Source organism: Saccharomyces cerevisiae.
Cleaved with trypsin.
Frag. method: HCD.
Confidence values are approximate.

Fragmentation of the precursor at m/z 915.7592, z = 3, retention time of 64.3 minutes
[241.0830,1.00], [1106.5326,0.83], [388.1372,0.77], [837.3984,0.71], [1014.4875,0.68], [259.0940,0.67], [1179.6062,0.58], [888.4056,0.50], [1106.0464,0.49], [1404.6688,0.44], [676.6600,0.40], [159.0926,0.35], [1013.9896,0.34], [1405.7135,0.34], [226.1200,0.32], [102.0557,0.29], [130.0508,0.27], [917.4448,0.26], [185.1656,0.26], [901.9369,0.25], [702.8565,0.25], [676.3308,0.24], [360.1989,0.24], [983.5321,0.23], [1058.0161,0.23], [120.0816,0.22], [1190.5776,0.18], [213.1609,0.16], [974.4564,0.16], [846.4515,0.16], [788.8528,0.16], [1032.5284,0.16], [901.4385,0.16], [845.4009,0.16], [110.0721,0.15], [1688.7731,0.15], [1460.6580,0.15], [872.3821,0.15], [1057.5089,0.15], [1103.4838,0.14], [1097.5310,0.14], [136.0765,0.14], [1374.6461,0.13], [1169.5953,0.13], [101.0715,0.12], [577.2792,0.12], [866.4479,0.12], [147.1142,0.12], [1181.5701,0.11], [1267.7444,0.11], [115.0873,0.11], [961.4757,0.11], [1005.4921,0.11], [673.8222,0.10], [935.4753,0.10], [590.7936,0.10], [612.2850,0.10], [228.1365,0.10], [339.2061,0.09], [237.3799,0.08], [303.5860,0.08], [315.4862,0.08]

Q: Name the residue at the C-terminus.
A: R, that is, arginine.

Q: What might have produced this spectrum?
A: [Acetyl]-SEEFPSPQLIDDLEEHPQHDNAR
Confidence: firm, 99%

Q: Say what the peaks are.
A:
101.0715	Q immonium
102.0557	a1
110.0721	H immonium
120.0816	F immonium
130.0508	b1
241.0830	b2-H2O
259.0940	b2
339.2061	int PQL
360.1989	y3
388.1372	b3
612.2850	y5
837.3984	y7
901.4385	y15++
901.9369	y15++ isotope
974.4564	y8
1005.4921	y17-NH3++
1013.9896	y17++
1014.4875	y17++ isotope
1057.5089	y18++
1058.0161	y18++ isotope
1097.5310	y19-NH3++
1103.4838	y9
1106.0464	y19++
1460.6580	y12
1688.7731	y14

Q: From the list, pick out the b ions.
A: b1, b2 and b3.

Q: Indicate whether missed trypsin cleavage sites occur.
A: No site was missed.

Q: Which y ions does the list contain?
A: y3, y5, y7, y8, y9, y12, y14, y15, y17, y18 and y19.

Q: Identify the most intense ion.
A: The peak at m/z 241.0830 is the ion b2-H2O, which here means the first 2 residues (SE), charge 1+ after loss of water.